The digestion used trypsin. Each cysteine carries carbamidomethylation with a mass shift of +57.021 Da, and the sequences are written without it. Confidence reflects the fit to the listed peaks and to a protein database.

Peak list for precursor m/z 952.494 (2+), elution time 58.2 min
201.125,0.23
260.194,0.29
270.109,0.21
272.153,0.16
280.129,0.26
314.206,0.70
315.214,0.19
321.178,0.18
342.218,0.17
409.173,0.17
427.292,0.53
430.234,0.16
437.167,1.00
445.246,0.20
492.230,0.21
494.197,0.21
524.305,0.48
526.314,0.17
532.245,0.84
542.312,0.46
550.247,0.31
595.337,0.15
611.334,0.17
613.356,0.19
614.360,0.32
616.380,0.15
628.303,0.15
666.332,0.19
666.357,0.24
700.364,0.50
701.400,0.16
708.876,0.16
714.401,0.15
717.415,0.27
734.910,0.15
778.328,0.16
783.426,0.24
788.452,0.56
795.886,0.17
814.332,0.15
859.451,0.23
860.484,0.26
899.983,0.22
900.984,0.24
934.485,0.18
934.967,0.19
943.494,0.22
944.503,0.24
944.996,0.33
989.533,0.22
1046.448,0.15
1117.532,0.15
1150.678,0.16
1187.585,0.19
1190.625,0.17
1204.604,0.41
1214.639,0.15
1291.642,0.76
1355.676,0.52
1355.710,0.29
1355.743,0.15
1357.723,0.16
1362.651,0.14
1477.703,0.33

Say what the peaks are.
y2 260.194
y6 717.415
y7 788.452
y11 1204.604
y12 1291.642
y13 1362.651
y14 1477.703
y15^2 795.886
b2 201.125
b3 314.206
b4 427.292
b5 542.312
b6 613.356
b12 1187.585
y17-H2O^2 899.983
b5-H2O 524.305
b6-H2O 595.337
b8-H2O 783.426
prec-H2O^2 943.494

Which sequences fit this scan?
SLLLDASTDEAATENILK
Posterior probability: 99%